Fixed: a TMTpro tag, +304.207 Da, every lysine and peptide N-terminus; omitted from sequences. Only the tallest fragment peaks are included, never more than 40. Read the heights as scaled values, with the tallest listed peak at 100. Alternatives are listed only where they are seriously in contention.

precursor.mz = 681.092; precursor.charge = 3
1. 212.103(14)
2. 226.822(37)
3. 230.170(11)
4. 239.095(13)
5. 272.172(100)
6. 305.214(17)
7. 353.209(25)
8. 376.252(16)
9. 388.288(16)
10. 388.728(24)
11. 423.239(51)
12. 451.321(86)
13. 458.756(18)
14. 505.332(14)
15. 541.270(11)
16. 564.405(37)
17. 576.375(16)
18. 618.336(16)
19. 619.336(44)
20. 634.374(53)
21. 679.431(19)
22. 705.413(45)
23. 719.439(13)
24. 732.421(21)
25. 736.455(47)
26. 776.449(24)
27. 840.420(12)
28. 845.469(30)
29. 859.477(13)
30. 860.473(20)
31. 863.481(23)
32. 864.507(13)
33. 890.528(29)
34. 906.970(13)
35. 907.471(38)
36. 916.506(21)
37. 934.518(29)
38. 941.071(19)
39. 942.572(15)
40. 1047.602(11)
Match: W(+15.99)LVKPGDAVK
Reliability: 40%
Interpreted peaks: [(305.214, "tag ion"), (388.728, "y5-NH3^2"), (451.321, "y1"), (576.375, "b4^2"), (719.439, "b3"), (736.455, "y4"), (776.449, "y5-NH3"), (890.528, "y6")]

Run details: Digest: trypsin. Spectra were acquired on Orbitrap Fusion Lumos.